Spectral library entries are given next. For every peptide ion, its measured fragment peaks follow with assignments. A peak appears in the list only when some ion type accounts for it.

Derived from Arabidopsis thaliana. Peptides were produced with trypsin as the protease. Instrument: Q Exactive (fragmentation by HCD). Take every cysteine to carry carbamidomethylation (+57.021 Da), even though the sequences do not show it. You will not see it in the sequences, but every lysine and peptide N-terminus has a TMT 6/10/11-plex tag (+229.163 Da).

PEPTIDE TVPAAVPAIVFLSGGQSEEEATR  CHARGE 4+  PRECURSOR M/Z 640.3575
120.083 <22> <immonium F>
141.105 <15> <internal-PA-CO>
145.063 <4> <internal-SG>
169.100 <51> <internal-PA>
175.122 <11> <y1+>
186.091 <4> <internal-GQ>
219.154 <5> <internal-VF-CO>
230.174 <14> <tag ion>
247.148 <7> <internal-VF>
276.171 <6> <y2+>
282.186 <37> <internal-PAI>
330.146 <4> <internal-SGGQ>
331.222 <11> <b1+>
347.210 <12> <y3+>
360.233 <5> <internal-IVF>
381.256 <14> <internal-VPAI>
402.299 <5> <a2+>
430.294 <39> <b2+>
476.252 <13> <y4+>
528.324 <13> <internal-PAIVF>
570.389 <5> <a4+>
580.374 <6> <b4-H2O+>
598.386 <45> <b4+>
605.296 <22> <y5+>
669.425 <100> <b5+>
716.337 <4> <y6-H2O+>
734.347 <15> <y6+>
740.506 <5> <a6+>
768.494 <51> <b6+>
803.370 <4> <y7-H2O+>
821.379 <36> <y7+>
936.594 <8> <b8+>
1006.474 <5> <y9+>
1063.486 <14> <y10+>
1064.476 <6> <y10+ isotope>
1150.514 <24> <y11+>
1263.596 <9> <y12+>
1410.672 <12> <y13+>
1509.756 <5> <y14+>
Estimated confidence: 0.99

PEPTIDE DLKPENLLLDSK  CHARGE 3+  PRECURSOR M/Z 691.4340
199.111 <19> <internal-PE-CO>
209.095 <4> <internal-PE-H2O>
227.106 <33> <internal-PE>
230.174 <75> <tag ion>
345.202 <26> <b1+>
376.283 <21> <y1+>
408.280 <22> <b3++>
458.291 <9> <b2+>
463.315 <63> <y2+>
507.332 <8> <y7-H2O++>
521.332 <23> <b5++>
578.350 <100> <y3+>
634.896 <51> <b7++>
685.433 <5> <parent-H2O+++>
685.767 <9> <parent-NH3+++>
747.983 <9> <b9++>
804.512 <21> <y5+>
805.500 <29> <b10++>
815.557 <10> <b3+>
864.557 <8> <y11++>
865.061 <9> <y11++ isotope>
917.600 <6> <y6+>
1031.641 <10> <y7+>
1155.702 <6> <b6+>
1257.743 <17> <y9+>
1258.763 <14> <y9+ isotope>
Estimated confidence: 0.99

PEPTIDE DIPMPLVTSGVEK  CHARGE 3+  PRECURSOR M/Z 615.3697
173.131 <3> <internal-VT-CO>
183.118 <3> <internal-VT-H2O>
183.152 <20> <internal-IP-CO>
201.127 <5> <internal-VT>
211.147 <14> <internal-IP>
230.173 <33> <tag ion>
246.111 <3> <internal-TSG>
310.218 <3> <internal-PLV>
345.203 <10> <b1+>
376.282 <31> <y1+>
430.293 <6> <a2+>
458.288 <35> <b2+>
487.315 <4> <y2-H2O+>
505.327 <39> <y2+>
555.341 <8> <b3+>
604.398 <9> <y3+>
658.384 <10> <a4+>
661.417 <28> <y4+>
686.384 <100> <b4+>
748.452 <19> <y5+>
783.435 <6> <b5+>
849.503 <16> <y6+>
868.531 <10> <a6+>
896.524 <26> <b6+>
948.571 <4> <y7+>
995.599 <3> <b7+>
Estimated confidence: 0.99

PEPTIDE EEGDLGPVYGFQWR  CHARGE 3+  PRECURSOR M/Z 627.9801
120.080 <29> <immonium F>
136.075 <40> <immonium Y>
155.081 <15> <internal-GP>
158.091 <7> <y1-NH3+>
159.091 <7> <immonium W>
169.133 <38> <internal-PV-CO>
175.118 <19> <y1+>
197.127 <9> <internal-PV>
230.169 <44> <tag ion>
331.215 <9> <a1+>
344.170 <8> <y2-NH3+>
359.210 <10> <b1+>
361.196 <6> <y2+>
488.255 <6> <b2+>
489.255 <7> <y3+>
636.322 <10> <y4+>
660.301 <100> <b4+>
693.343 <49> <y5+>
745.388 <6> <a5+>
773.385 <20> <b5+>
812.397 <5> <b6-H2O+>
830.406 <92> <b6+>
856.406 <62> <y6+>
955.474 <17> <y7+>
998.534 <6> <a8+>
1026.520 <6> <b8+>
1052.524 <9> <y8+>
Estimated confidence: 0.99

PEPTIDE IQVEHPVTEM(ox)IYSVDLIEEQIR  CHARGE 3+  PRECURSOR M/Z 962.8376
110.071 <28> <immonium H>
136.076 <20> <immonium Y>
175.119 <12> <y1+>
230.169 <100> <tag ion>
298.177 <10> <internal-PVT>
315.257 <24> <a1+>
343.253 <32> <b1+>
418.742 <44> <b5++>
458.277 <55> <b6-H2O++>
516.802 <20> <b7++>
558.329 <14> <b8-H2O++>
567.323 <11> <b8++>
622.845 <18> <b9-H2O++>
674.350 <10> <y5+>
699.422 <59> <b4+>
705.371 <23> <b10++>
787.418 <11> <y6+>
804.411 <12> <y13-NH3++>
836.486 <40> <b5+>
837.476 <17> <b5+ isotope>
900.514 <23> <y7+>
916.493 <19> <b6-NH3+>
1015.543 <17> <y8+>
1201.614 <20> <y10+>
1364.707 <42> <y11+>
Estimated confidence: 0.99